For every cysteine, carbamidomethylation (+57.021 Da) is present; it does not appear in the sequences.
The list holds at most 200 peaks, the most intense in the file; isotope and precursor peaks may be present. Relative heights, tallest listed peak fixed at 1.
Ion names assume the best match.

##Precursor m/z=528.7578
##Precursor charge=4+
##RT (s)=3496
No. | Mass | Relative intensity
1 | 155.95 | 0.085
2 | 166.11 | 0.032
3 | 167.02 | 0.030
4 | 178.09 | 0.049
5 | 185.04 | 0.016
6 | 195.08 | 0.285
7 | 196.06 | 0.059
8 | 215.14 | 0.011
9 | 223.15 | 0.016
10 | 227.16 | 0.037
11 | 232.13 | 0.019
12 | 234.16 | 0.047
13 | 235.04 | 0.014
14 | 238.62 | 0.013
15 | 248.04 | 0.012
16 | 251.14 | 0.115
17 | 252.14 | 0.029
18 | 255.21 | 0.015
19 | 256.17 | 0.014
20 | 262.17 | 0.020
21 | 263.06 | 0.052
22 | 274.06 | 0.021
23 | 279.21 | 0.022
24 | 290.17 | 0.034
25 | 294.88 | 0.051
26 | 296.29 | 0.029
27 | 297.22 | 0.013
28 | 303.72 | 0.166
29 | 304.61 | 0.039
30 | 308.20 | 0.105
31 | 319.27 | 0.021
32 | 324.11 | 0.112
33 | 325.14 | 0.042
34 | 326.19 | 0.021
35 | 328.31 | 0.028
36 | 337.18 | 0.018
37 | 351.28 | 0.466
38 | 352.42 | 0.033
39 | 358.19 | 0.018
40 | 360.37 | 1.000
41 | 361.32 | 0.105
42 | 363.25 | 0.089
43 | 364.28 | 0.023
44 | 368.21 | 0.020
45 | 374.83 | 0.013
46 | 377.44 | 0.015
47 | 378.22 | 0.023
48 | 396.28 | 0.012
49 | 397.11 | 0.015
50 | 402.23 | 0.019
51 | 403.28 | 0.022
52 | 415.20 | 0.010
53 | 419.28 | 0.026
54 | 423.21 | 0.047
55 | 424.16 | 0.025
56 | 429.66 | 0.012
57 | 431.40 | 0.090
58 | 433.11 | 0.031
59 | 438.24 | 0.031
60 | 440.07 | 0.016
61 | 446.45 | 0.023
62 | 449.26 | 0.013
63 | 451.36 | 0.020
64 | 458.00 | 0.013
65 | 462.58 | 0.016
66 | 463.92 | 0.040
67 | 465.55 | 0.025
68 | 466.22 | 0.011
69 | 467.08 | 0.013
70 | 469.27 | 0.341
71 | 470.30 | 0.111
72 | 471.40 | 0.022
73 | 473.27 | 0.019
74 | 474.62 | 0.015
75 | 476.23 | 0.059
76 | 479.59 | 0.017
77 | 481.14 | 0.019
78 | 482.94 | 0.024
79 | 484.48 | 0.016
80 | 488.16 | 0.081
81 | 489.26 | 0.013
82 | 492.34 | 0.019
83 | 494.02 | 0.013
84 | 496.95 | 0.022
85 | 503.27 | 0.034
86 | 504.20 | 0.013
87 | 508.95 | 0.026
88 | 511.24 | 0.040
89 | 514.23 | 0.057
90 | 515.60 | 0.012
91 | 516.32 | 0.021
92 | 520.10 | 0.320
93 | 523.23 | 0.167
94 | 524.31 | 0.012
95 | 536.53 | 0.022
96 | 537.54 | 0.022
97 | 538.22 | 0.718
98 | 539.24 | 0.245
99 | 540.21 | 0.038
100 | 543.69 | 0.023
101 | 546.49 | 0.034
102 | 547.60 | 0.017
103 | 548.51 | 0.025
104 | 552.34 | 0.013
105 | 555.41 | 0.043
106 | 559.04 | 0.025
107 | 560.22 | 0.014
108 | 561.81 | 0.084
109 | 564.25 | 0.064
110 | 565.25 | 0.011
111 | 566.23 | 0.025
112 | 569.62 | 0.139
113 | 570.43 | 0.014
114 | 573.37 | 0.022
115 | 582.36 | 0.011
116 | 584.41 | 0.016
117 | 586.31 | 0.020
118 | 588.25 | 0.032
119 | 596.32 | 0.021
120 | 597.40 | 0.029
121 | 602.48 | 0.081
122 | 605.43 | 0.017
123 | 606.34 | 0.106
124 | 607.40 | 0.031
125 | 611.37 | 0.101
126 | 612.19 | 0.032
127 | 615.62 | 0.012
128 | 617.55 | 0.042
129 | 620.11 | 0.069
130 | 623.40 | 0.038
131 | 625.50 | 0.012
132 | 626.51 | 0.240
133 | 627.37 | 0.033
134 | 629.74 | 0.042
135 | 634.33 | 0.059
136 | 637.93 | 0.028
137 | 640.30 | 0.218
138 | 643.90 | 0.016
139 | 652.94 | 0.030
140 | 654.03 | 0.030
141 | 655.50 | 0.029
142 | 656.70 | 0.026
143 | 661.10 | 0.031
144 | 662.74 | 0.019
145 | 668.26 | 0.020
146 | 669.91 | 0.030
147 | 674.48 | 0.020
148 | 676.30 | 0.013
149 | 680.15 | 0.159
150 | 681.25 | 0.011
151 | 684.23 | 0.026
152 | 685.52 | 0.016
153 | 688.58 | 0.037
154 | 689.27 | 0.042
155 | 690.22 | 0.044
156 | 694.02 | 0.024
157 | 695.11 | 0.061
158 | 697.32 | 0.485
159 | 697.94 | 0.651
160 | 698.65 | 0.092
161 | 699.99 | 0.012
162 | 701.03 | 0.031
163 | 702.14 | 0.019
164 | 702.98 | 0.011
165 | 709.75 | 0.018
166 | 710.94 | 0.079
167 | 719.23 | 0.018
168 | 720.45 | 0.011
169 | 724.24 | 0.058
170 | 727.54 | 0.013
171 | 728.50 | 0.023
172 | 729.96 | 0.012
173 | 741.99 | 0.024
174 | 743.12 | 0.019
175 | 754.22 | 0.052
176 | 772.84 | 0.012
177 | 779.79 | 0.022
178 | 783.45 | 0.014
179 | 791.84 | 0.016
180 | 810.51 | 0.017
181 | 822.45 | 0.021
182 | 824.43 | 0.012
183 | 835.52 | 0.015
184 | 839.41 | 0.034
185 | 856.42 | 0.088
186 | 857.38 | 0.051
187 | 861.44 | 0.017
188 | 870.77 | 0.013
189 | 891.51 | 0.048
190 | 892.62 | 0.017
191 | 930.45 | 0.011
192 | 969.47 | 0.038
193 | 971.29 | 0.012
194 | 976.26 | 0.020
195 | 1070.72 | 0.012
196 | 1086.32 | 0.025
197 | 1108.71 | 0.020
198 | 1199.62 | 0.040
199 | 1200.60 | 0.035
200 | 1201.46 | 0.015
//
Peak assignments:
155.95 y1
469.27 y4
606.34 y5
303.72 y5++
360.37 y6++
891.51 y8
569.62 y10++
626.51 y11++
195.08 b2
308.20 b3
423.21 b4
538.22 b5
724.24 b6
431.40 b7++
488.16 b8++
561.81 b9++
611.37 b10++
697.32 b12++
290.17 b3-H2O
602.48 b10-H2O++ or y15+++
470.30 y4 iso1
539.24 b5 iso1
607.40 y5 iso1
892.62 y8 iso1
Call: GHIDDWHNFVGDIHTLVH
Certainty: 99%
Could also be: none close
Modified residues: none; Formula: C96H134N28O27; Theoretical neutral mass: 2110.9973 Da; Explained intensity: 41%; Backbone bonds with an ion: 13 of 17; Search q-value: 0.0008; Precursor neutral mass: 2111.002 Da

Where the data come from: Species sampled: Cutibacterium granulosum DSM 20700. The proteins were cleaved with trypsin. Measured on Orbitrap Fusion Lumos (CID). Expect fragment mass errors of up to 0.5 m/z.